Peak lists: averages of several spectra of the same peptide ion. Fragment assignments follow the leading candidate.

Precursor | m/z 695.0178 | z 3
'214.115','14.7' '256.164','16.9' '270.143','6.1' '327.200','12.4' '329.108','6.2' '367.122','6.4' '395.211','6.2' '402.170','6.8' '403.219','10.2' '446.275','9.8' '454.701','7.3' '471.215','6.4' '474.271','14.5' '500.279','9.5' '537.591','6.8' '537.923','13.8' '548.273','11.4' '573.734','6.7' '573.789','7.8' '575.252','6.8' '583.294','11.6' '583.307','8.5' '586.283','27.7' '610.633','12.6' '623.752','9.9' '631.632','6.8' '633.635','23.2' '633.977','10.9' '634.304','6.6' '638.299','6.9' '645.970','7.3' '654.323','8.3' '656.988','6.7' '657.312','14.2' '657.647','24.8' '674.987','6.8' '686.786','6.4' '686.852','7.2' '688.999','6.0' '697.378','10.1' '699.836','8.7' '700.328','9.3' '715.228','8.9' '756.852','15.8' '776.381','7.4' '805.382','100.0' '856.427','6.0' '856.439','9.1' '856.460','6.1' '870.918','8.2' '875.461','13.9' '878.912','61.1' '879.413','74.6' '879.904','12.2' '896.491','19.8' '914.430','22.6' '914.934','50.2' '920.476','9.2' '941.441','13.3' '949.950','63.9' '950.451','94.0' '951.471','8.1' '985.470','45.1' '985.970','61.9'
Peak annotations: 548.273 (y4); 776.381 (y6); 875.461 (y7); 573.789 (y9(2+)); 699.836 (y11(2+)); 756.852 (y12(2+)); 805.382 (y13(2+)); 878.912 (y14(2+)); 914.430 (y15(2+)); 949.950 (y16(2+)); 633.635 (y16(3+)); 985.470 (y17(2+)); 657.312 (y17(3+)); 256.164 (b3); 327.200 (b4); 474.271 (b5); 654.323 (b12(2+)); 941.441 (y16-NH3(2+)); 446.275 (a5); 688.999 (prec-H2O(3+)); 214.115 (int(AAA)); 633.977 (y16(3+) isotope); 634.304 (y16(3+) 2nd isotope); 657.647 (y17(3+) isotope); 700.328 (y11(2+) isotope); 879.413 (y14(2+) isotope); 879.904 (y14(2+) 2nd isotope); 950.451 (y16(2+) isotope); 985.970 (y17(2+) isotope)
Match: LAAAFPNHDRDVLDEMLR (prob. 0.99)
Theoretical neutral mass: 2082.0317 Da; Intensity explained: 69%; Backbone bonds with an ion: 11 of 17; Order not shown by the fragments: H8-D9, R10-D11, L13-D14, E15-R18

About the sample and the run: This one is from Zea mays. Fragmentation mode: CID.